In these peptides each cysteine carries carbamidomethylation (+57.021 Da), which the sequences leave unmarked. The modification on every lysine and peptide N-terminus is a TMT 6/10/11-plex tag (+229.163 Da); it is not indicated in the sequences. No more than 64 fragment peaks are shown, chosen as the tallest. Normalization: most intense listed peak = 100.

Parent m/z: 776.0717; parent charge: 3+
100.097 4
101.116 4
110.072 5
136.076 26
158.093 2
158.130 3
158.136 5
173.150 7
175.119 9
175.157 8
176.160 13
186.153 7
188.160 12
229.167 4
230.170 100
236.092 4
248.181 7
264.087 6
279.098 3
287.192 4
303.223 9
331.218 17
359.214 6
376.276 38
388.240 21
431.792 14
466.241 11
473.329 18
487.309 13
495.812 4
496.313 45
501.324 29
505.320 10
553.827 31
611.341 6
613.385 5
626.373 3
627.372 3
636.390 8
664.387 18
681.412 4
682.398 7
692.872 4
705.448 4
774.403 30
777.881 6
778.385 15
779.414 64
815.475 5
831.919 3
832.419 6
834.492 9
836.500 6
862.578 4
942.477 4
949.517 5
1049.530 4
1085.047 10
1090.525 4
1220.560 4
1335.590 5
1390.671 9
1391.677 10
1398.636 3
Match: TGLYN(+0.98)YYDDEKEK
Assignment confidence: 99%
Modifications: deamidation on N5
Molecular formula: C97[13C]12H163N18[15N]3O34
Precursor error: -2.2 ppm
Bond coverage: 12 of 12
Protein's organism: Mus musculus
Stretches of unproven order: none
Peak annotations:
- imm Y, 136.076
- tag ion, 230.170
- int(YN(+0.98)), 279.098
- a1, 303.223
- b1, 331.218
- y1, 376.276
- b2, 388.240
- y3²⁺, 431.792
- a3, 473.329
- y2-H2O, 487.309
- y4²⁺, 496.313
- b3, 501.324
- y2, 505.320
- y5²⁺, 553.827
- y6²⁺, 611.341
- a4, 636.390
- b4, 664.387
- y7²⁺, 692.872
- y8²⁺, 774.403
- b5, 779.414
- y9²⁺, 831.919
- y9²⁺ iso1, 832.419
- y3, 862.578
- b6, 942.477
- b8, 1220.560
- b9, 1335.590

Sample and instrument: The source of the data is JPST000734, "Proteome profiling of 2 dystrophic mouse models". In terms of species, the sample is from Mus musculus. Experimental condition: strain: C57BL/6 background; material: tibialis anterior muscle; health: mixed: healthy and Duchenne muscular dystrophy models; multiplexed genotypes: wild type, mdx, mdx52 (3 mice each); fraction: IEF fraction 22. Digest: trypsin. Precursors were fragmented using HCD; instrument: Q Exactive.